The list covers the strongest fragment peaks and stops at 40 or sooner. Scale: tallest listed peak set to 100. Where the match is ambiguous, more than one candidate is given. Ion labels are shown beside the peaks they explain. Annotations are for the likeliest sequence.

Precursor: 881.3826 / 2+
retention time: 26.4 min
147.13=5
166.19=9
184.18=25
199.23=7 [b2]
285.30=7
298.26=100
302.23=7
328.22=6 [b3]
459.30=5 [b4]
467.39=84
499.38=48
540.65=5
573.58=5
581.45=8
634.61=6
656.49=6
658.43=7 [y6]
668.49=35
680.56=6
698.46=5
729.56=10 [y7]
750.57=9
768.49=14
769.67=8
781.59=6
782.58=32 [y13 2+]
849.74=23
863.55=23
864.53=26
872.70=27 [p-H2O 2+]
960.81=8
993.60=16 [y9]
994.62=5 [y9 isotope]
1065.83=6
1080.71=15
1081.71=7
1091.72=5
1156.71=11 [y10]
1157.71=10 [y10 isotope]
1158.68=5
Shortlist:
- TPEMM(+15.99)YTYATSAHSR - 85%
- TPEM(+15.99)MYTYATSAHSR - 15%
Chemical formula: C74H112N20O26S2 | Precursor mass error: +0.5 ppm | Cleavages seen: 7 of 14 | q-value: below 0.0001 | Measured neutral mass: 1760.751 Da | Order not fixed by the main ion series: T1-P2, T7-Y8, T10-R15

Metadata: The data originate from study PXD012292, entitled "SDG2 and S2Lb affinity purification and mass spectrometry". Sample species: Arabidopsis thaliana. The sample: material: seedlings; time: 10 days old. The protease here was trypsin. The instrument in this experiment was Orbitrap Fusion. Fragment m/z values are accurate only to about 0.5.